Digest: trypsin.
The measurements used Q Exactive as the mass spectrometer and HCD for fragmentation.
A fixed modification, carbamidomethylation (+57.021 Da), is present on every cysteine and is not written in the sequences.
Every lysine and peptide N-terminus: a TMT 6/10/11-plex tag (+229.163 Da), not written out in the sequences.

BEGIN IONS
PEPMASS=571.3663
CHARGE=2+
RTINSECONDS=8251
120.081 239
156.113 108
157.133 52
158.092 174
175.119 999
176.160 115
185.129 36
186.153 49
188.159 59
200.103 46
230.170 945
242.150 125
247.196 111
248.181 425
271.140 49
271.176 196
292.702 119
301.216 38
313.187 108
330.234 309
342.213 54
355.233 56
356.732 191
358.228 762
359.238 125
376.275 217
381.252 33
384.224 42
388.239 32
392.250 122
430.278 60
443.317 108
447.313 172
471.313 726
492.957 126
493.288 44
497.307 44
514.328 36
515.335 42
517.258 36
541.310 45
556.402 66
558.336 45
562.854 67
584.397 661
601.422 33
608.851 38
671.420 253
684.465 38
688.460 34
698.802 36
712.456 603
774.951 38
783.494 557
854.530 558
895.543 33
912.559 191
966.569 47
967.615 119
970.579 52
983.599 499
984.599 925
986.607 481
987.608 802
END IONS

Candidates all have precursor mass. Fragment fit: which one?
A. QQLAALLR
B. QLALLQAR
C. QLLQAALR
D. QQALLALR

C, i.e. QLLQAALR.

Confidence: near certain
Marked peaks: 175.119: y1 | 359.238: y3 | 430.278: y4 | 558.336: y5 | 671.420: y6 | 358.228: b1 | 471.313: b2 | 584.397: b3 | 712.456: b4 | 783.494: b5 | 854.530: b6 | 967.615: b7 | 158.092: y1-NH3 | 271.176: y2-NH3 | 342.213: y3-NH3 | 541.310: y5-NH3 | 330.234: a1 | 443.317: a2 | 556.402: a3 | 684.465: a4 | 562.854: parent-NH3^2+ | 157.133: internal AL-CO | 185.129: internal AL | 200.103: internal QA | 242.150: internal LQ | 271.140: internal QAA | 313.187: internal LQA | 355.233: internal LLQ | 384.224: internal LQAA | 230.170: intact tag